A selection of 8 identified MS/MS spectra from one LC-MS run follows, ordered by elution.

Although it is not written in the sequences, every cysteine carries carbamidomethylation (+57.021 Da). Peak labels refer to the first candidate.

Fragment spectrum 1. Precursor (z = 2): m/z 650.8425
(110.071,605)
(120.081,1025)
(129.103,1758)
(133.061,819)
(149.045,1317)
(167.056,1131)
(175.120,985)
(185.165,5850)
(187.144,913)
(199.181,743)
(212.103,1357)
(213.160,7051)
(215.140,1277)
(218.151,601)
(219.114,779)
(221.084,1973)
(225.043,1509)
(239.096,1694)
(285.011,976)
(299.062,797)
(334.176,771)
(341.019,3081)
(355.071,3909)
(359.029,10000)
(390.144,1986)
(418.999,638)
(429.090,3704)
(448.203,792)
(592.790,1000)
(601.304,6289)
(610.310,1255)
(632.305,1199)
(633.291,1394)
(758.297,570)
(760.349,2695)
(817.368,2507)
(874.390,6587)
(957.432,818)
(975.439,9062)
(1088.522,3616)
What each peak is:
y_2 +AK: 218.151
y_4 +DD: 448.203
y_7 +PSQ: 760.349
y_8 +G: 817.368
y_9 +G: 874.390
y_10 +T: 975.439
y_11 +I: 1088.522
y_12++ +L: 601.304
b_2 +VL: 213.160
y_1-H2O: 129.103
y_10-H2O: 957.432
y_12-NH3++: 592.790
a_2: 185.165
internal IT-CO: 187.144
internal GGP: 212.103
internal IT: 215.140
Match: VLITGGPSQDDAK, probability 0.99
Formula: C55H93N15O21; Explained intensity: 55%; Backbone bonds with an ion: 8 of 12; Species: Danio rerio; Order not fixed by the main ion series: P7-Q9, A12-K13

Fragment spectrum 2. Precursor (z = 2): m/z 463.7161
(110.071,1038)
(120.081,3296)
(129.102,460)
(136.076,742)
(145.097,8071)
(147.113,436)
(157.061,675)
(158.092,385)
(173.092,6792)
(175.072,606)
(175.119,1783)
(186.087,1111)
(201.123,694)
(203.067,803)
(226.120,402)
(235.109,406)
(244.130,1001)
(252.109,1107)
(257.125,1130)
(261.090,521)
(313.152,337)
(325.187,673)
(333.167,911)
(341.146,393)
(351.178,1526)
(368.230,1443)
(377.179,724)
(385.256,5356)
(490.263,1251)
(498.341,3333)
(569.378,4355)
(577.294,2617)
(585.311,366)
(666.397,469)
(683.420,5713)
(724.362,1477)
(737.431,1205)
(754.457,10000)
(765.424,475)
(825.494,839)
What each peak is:
y_1 +R: 175.119
y_3 +SD: 377.179
y_4 +I: 490.263
y_5 +S: 577.294
y_6 +F: 724.362
b_2 +SD: 203.067
y_1-NH3: 158.092
a_2: 175.072
imm F: 120.081
Match: SDFSISDR, probability 0.99
Formula: C38H59N11O16; Explained intensity: 17%; Backbone bonds with an ion: 5 of 7; Species: Danio rerio; Order not fixed by the main ion series: S1-D2, S6-D7

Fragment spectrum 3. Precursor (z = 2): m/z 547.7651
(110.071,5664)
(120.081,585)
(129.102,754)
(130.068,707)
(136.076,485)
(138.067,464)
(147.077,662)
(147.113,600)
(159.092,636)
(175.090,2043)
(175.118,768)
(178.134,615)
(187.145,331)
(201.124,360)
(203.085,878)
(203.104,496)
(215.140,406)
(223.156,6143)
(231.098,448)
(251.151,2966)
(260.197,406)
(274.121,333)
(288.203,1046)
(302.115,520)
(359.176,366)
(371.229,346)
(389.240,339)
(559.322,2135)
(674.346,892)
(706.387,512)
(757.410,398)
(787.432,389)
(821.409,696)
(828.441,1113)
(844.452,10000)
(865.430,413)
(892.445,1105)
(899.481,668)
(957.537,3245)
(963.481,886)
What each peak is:
y_1 +K: 147.113
y_2 +L: 260.197
y_3 +E: 389.240
y_6 +M[Oxidation]GI: 706.387
y_7 +D: 821.409
y_8 +A: 892.445
y_9 +A: 963.481
b_2 +MA: 203.085
b_3 +A: 274.121
y_1-H2O: 129.102
y_3-H2O: 371.229
y_7-CH4SO: 757.410
y_8-CH4SO: 828.441
y_9-CH4SO: 899.481
a_2: 175.090
Match: MAADM[Oxidation]GIELK, probability 0.95
Formula: C45H79N11O16S2; Explained intensity: 21%; Backbone bonds with an ion: 7 of 9; Species: Danio rerio; Order not fixed by the main ion series: M5-I7

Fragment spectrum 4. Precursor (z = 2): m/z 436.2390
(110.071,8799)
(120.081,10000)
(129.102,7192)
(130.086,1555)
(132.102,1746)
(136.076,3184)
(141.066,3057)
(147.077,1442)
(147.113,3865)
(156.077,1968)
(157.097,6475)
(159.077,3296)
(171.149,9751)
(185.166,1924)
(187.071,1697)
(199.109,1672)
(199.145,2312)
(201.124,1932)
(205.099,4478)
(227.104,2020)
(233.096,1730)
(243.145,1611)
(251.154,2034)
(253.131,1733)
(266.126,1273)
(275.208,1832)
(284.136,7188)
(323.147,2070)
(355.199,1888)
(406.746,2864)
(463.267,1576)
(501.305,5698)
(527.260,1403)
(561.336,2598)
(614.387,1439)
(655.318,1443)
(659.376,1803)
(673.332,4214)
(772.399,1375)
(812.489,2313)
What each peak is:
y_1 +Q: 147.077
y_2 +H: 284.136
y_5 +EFI: 673.332
y_6 +V: 772.399
b_2 +VV: 199.145
y_2-H2O: 266.126
y_4-NH3: 527.260
y_5-H2O: 655.318
a_2: 171.149
imm H: 110.071
imm F: 120.081
Match: VVEFIHQ, probability 0.95
Formula: C41H62N10O11; Explained intensity: 39%; Backbone bonds with an ion: 4 of 6; Species: Danio rerio; Order not fixed by the main ion series: E3-I5

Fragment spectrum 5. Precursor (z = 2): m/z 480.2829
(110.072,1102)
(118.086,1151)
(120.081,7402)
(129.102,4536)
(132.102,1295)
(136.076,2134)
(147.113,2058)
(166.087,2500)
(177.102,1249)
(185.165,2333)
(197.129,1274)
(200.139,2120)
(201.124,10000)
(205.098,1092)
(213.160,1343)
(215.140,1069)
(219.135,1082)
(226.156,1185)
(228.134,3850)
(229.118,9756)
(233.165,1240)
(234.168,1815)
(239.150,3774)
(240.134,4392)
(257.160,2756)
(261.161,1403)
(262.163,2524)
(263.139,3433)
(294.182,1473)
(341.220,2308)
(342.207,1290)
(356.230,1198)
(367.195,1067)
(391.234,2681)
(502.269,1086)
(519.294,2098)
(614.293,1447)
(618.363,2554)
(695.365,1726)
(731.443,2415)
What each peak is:
y_1 +F: 166.087
y_2 +P: 263.139
y_3 +K: 391.234
y_4 +Q: 519.294
y_5 +V: 618.363
y_6 +I: 731.443
b_2 +VE: 229.118
b_3 +I: 342.207
y_4-NH3: 502.269
a_2: 201.124
internal IV-CO: 185.165
internal VQ-CO: 200.139
internal IV: 213.160
internal KP: 226.156
internal VQ: 228.134
internal QK: 257.160
internal IVQ: 341.220
internal VQK: 356.230
imm F: 120.081
Match: VEIVQKPF, probability 0.99
Formula: C46H74N10O12; Explained intensity: 62%; Backbone bonds with an ion: 6 of 7; Species: Danio rerio; Order not fixed by the main ion series: V1-E2

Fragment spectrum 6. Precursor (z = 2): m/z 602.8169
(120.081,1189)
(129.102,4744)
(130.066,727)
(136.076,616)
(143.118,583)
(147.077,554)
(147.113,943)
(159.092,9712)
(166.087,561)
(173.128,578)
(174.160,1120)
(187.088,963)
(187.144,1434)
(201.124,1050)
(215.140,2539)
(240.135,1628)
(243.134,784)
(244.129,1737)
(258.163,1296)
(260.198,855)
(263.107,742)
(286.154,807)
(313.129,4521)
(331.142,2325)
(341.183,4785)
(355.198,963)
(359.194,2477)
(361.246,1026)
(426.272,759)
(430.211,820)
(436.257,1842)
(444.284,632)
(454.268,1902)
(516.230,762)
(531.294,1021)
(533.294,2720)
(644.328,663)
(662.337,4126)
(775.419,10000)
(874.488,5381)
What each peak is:
y_1 +K: 147.113
y_2 +L: 260.198
y_3 +T: 361.246
y_5 +GD: 533.294
y_6 +E: 662.337
y_7 +I: 775.419
y_8 +V: 874.488
b_3 +GSW: 331.142
b_4 +V: 430.211
y_1-H2O: 129.102
y_6-H2O: 644.328
b_3-H2O: 313.129
internal TL-CO: 187.144
internal TL: 215.140
internal IE: 243.134
internal WV-CO: 258.163
internal WV: 286.154
imm W: 159.092
Match: GSWVIEGDTLK, probability 0.99
Formula: C54H85N13O18; Explained intensity: 67%; Backbone bonds with an ion: 7 of 10; Species: Danio rerio; Order not fixed by the main ion series: G1-W3, G7-D8

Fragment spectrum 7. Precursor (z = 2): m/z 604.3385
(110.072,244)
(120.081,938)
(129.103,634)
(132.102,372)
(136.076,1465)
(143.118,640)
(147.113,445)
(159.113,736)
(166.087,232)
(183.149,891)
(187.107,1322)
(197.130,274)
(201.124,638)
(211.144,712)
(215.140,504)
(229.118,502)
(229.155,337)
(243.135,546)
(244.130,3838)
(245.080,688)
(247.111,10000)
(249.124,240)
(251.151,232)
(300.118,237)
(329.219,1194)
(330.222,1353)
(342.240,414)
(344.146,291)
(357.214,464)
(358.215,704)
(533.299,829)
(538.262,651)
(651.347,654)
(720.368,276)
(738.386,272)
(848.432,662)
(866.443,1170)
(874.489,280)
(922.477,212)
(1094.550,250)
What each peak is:
y_1 +I: 132.102
y_3 +PI: 342.240
b_2 +HL: 251.151
b_5 +SAE: 538.262
b_6 +I: 651.347
b_7 +S: 738.386
b_8 +Q: 866.443
b_7-H2O: 720.368
b_8-H2O: 848.432
imm H: 110.072
Match: HLSAEISQPII, probability 0.90
Formula: C54H90N14O17; Explained intensity: 14%; Backbone bonds with an ion: 6 of 10; Species: Danio rerio; Order not fixed by the main ion series: H1-L2, S3-E5, P9-I10

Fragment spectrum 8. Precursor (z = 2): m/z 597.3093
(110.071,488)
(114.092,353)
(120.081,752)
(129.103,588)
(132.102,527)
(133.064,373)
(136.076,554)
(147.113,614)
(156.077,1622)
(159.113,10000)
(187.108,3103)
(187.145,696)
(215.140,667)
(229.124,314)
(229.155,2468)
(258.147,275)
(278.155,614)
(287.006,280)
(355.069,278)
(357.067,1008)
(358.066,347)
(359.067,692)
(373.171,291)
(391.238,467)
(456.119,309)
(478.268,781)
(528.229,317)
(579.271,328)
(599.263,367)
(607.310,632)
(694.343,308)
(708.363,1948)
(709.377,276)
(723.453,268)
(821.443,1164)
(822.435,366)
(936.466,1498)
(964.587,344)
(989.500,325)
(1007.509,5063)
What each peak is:
y_1 +K: 147.113
y_2 +M: 278.155
y_3 +I: 391.238
y_4 +S: 478.268
y_5 +E: 607.310
y_6 +T: 708.363
y_7 +L: 821.443
y_8 +D: 936.466
y_9 +A: 1007.509
b_2 +SV: 187.108
b_3 +A: 258.147
b_4 +D: 373.171
y_1-H2O: 129.103
y_9-H2O: 989.500
a_2: 159.113
internal LT-CO: 187.145
internal LT: 215.140
Match: SVADLTESIMK, probability 0.99
Formula: C50H88N12O19S; Explained intensity: 69%; Backbone bonds with an ion: 9 of 10; Species: Danio rerio; Order not fixed by the main ion series: S1-V2

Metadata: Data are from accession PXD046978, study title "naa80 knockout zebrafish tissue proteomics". In terms of species, the sample is from Danio rerio. Zebrafish carrying CRISPR knockout alleles of naa80, the actin N-terminal acetyltransferase, were used to test whether Naa80 acetylates actins in vivo. Skeletal muscle, heart and gut from wild-type, heterozygous and homozygous (two allele) adult fish were analysed by shotgun proteomics to read actin N-terminal acetylation status. Tissue lysis in NP-40 buffer, reduction/alkylation, protein aggregation capture on magnetic beads, trypsin/LysC digestion, C18 desalting; nanoLC 50 cm C18, 195 min gradient, Orbitrap Exploris 480 DDA Top15 HCD. The sample: material: gut; genotype: wild type. enzyme=trypsin. Measured on Orbitrap Exploris 480 (HCD).